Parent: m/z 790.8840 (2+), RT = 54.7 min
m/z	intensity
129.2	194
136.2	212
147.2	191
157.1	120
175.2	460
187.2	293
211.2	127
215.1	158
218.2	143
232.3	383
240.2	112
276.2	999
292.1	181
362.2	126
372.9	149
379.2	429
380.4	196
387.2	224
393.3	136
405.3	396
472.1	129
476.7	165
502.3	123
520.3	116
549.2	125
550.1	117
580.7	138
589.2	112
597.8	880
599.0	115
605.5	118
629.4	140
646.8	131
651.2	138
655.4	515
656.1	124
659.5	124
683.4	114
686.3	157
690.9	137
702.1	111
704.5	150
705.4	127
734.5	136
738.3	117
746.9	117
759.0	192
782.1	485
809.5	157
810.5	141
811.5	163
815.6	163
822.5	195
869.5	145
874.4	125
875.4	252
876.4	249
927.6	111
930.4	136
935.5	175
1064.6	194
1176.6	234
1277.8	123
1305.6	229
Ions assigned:
ion	m/z
y2	276.2
y9²⁺	597.8
y10²⁺	655.4
prec-H2O²⁺	782.1
y1	175.2
y3	405.3
b10	1176.6
b11	1305.6
b4	387.2
immonium Y	136.2
y6-NH3	822.5
y8-NH3	1064.6
a2	129.2
y7-NH3	935.5
b6	629.4
y4-H2O	502.3
b2	157.1
y4	520.3
Candidates, best first:
  VGDDIEIYRDETR: 0.99
Theoretical neutral mass: 1579.7478 Da
Precursor error: +3.6 ppm
Explained intensity: 45%
Cleavages seen: 8 of 12
Precursor neutral mass: 1579.753 Da
Order not fixed by the main ion series: V1-G2, I5-E6, I7-R9

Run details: The biological material was derived from Salmonella phage SPN3US. The sample: material: cells; medium: M9CA medium with glucose. Enzymatic digestion was performed using trypsin. Acquired on Orbitrap Fusion Lumos. Fragments were measured at unit resolution, so match them within 0.5 m/z.